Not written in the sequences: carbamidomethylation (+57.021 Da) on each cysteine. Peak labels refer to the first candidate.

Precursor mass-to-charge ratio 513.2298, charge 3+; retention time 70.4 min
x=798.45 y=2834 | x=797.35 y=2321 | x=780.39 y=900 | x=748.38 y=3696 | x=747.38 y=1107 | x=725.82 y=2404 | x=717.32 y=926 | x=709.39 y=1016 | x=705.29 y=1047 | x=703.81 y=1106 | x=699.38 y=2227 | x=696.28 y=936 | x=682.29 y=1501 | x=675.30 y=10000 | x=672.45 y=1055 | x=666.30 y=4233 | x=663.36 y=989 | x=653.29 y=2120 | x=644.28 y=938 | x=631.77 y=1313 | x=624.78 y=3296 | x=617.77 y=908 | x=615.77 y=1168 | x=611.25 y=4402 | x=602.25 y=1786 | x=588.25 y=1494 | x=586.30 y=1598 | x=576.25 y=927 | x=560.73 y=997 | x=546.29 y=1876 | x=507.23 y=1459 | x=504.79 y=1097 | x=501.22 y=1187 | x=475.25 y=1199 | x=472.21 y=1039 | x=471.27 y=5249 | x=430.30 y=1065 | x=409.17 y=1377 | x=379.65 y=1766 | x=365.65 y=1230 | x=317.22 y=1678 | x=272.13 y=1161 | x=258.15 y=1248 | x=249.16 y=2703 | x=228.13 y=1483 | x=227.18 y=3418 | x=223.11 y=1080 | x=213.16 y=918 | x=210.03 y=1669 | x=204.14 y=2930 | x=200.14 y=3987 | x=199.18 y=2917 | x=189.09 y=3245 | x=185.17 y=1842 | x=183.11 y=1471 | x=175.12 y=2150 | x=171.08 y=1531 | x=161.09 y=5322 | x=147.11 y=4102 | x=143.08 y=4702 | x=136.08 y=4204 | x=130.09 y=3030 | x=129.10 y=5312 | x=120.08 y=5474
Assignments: {"y1": 147.11, "y4": 475.25, "y5": 546.29, "y7": 780.39, "y11++": 624.78, "y12++": 675.30, "y13++": 725.82, "b2": 189.09, "y1-H2O": 129.10, "y1-NH3": 130.09, "y2-H2O": 258.15, "y11-H2O++": 615.77, "y12-H2O++": 666.30, "b2-H2O": 171.08, "b3-H2O": 272.13, "a2": 161.09, "p-H2O+++": 507.23, "Imm-F": 120.08}
Assignment: STTSTIESFAAQEK, carrying a calcium ion in place of two protons (+37.947 Da) at an undetermined site (confidence 90%)
Source protein: Luc7-like protein 3 (LUC7L3, O95232); Protein positions: 174-187

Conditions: The specimen is from Homo sapiens. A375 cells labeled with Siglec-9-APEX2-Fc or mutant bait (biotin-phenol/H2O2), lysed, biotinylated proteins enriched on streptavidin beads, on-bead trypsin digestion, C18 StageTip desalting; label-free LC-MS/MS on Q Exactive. Recorded for this sample: strain: A375 melanoma cell line; material: cells; extract: streptavidin enrichment of biotinylated proteins. Proteolysis was carried out with trypsin. The mass spectrometer used was Q Exactive, with HCD as the fragmentation method.